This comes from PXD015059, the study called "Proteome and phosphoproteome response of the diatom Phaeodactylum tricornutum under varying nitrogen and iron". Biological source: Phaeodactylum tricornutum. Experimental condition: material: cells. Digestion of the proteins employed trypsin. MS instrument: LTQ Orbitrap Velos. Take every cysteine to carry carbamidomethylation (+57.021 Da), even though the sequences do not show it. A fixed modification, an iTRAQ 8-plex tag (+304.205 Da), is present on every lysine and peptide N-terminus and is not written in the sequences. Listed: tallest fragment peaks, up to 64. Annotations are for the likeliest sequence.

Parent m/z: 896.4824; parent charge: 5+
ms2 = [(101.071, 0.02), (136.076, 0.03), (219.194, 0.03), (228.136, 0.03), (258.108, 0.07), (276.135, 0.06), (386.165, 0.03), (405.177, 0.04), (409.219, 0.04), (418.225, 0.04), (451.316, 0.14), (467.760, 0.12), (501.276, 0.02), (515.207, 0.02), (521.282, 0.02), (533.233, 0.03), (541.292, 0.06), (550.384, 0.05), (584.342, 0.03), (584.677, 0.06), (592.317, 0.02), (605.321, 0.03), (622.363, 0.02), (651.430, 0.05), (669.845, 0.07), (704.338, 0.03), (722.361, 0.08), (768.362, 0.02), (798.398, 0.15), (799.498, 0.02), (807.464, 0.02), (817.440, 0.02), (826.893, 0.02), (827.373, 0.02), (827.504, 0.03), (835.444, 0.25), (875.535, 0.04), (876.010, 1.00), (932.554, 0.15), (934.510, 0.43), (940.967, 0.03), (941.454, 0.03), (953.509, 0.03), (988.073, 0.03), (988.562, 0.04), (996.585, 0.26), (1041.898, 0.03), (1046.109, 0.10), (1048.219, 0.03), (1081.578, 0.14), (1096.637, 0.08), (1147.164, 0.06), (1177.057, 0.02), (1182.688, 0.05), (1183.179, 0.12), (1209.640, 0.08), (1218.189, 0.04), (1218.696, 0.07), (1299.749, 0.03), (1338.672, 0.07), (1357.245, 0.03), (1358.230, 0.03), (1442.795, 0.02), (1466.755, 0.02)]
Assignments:
y1 +K 451.316
y2 +V 550.384
y3 +T 651.430
y13^2 876.010
y13^3 584.342
y14^2 +L 932.554
y15^2 +Q 996.585
y16^2 +V 1046.109
y17^2 +T 1096.637
y18^2 +T 1147.164
y19^2 +A 1182.688
y20^2 +A 1218.189
y21^2 +Y 1299.749
y22^2 +D 1357.245
b2 +SE 521.282
b5 +GGS 722.361
b6 +I 835.444
b7 +V 934.510
b8 +F 1081.578
b9 +Q 1209.640
b10 +E 1338.672
b11 +Q 1466.755
y15-17^2 988.073
b6-18 817.440
internal VQ 228.136
internal QE 258.108
internal FQ 276.135
internal QEQ 386.165
internal FQE 405.177
internal QEQE 515.207
internal FQEQ 533.233
immonium Q 101.071
immonium Y 136.076
y20^2 M+1 1218.696
Proposed peptides:
1. SEGGSIVFQEQEGIDYAATTVQLPGGERVPFLFTVK: 0.99
Modified residues: only the fixed ones | Calculated monoisotopic mass: 4477.3631 Da | Explained intensity: 74% | Bond coverage: 21 of 35 | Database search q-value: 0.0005 | Order taken from the database: S1-E2, G3-S5, E12-I14, P24-F33